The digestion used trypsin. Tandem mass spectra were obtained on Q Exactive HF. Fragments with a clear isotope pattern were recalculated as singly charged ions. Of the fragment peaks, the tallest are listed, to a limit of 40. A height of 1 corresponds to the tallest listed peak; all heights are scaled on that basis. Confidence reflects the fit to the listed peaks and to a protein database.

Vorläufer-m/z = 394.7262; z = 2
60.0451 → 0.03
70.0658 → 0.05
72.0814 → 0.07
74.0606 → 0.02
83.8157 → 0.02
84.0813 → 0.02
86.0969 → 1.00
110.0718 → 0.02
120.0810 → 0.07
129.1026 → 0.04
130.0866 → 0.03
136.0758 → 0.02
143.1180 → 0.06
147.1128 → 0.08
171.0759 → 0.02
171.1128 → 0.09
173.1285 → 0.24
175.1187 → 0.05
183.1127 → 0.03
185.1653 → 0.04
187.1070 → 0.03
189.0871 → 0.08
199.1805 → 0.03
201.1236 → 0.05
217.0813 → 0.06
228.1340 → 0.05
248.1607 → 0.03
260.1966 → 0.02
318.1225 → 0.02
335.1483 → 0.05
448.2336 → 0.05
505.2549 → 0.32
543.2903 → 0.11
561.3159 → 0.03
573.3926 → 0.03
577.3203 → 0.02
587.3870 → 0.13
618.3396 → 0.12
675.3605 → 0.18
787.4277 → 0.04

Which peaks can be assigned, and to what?
86.0969 immonium L/I
143.1180 a2+
171.1128 b2+
175.1187 y1+
228.1340 internal GIG
318.1225 y2-NH3+
335.1483 y2+
448.2336 y3+
505.2549 y4+
618.3396 y5+
675.3605 y6+

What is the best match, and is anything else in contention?
LGIGLC(+57.02)R
Confidence in the match: 99%
Alternatives: none found